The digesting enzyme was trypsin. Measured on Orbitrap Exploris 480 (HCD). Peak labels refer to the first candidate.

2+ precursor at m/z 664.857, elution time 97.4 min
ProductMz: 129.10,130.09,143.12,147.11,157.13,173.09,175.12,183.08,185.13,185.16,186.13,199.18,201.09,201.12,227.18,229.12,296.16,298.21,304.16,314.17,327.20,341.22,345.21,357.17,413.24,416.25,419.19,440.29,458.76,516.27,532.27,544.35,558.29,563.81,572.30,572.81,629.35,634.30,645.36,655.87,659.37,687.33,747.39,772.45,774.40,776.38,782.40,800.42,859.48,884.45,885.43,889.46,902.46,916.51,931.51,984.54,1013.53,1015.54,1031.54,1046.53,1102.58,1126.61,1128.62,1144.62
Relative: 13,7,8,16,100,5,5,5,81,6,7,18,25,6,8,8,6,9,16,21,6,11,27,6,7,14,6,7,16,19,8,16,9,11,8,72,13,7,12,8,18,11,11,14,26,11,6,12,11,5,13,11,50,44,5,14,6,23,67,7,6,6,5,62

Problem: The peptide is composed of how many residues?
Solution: 11 residues long.

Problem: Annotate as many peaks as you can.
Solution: 175.12 [y1 +R]; 304.16 [y2 +E]; 419.19 [y3 +D]; 532.27 [y4 +L]; 645.36 [y5 +I]; 774.40 [y6 +E]; 902.46 [y7 +Q]; 1015.54 [y8 +I]; 1128.62 [y9 +L]; 201.09 [b2 +EA]; 314.17 [b3 +L]; 884.45 [y7-H2O]; 885.43 [y7-NH3]; 183.08 [b2-H2O]; 296.16 [b3-H2O]; 173.09 [a2]; 298.21 [internal ALI]

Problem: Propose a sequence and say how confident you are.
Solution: EALIQEILDER (99%)
Probable co-eluting peptide: IINVLGSDGKLAE (2+), giving 227.18 [b2]; 341.22 [b3]; 440.29 [b4]; 776.38 [y8]; 889.46 [y9]; 1102.58 [y11]